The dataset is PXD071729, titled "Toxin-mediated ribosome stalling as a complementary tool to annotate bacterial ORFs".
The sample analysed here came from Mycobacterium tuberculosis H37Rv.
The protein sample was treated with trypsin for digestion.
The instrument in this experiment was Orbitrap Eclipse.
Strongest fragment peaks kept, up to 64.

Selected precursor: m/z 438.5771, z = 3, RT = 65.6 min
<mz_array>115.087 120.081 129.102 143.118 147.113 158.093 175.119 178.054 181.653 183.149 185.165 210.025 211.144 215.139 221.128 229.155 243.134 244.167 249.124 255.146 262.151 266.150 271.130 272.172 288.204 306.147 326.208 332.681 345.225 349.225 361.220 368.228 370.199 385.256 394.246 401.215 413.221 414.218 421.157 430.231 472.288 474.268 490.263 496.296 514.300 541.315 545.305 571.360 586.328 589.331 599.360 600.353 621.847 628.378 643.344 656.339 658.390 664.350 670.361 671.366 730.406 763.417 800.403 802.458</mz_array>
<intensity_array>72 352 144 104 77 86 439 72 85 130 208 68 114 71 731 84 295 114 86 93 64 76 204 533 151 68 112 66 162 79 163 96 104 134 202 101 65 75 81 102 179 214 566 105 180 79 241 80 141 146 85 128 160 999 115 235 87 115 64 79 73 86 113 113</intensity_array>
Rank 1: AADRLELAEGLR
Match confidence: 0.99
Competing matches: -
Modifications: none | Formula: C55H96N18O19 | Share of listed intensity explained: 20% | Bonds covered: 8 of 11 | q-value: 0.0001 | Precursor neutral mass: 1312.709 Da | Order not fixed by the main ion series: D3-E6
Assigned peaks: a2+ = 115.087, y1-NH3+ = 158.093, y1+ = 175.119, b5-H2O++ = 255.146, y2+ = 288.204, y3+ = 345.225, y4+ = 474.268, y5+ = 545.305, y10++ = 586.328, y11++ = 621.847, b6+ = 656.339, y6+ = 658.390
Probably co-isolated: KPPAFEELEPR (3+), giving y2+ = 272.172, b4+ = 394.246, y3+ = 401.215, y4+ = 514.300, b5+ = 541.315, y5+ = 643.344, b6+ = 670.361